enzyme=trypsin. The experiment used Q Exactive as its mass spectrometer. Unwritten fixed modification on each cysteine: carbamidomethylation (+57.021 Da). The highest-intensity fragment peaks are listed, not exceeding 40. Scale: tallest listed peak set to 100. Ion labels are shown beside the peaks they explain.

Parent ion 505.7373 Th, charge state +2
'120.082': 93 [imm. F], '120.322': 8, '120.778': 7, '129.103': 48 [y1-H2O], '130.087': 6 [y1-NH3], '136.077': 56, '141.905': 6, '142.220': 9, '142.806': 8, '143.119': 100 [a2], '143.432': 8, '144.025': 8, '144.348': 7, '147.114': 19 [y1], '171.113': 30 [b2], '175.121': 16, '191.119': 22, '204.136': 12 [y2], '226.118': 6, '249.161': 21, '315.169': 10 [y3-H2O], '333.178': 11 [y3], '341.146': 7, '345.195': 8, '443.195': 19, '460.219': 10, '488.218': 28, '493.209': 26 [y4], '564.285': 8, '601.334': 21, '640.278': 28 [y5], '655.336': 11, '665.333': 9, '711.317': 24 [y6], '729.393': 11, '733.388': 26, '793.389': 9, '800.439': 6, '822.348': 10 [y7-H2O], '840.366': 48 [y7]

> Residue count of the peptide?
Residue count: 9.

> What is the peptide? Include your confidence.
AVEAFCEGK
Estimated confidence: 99%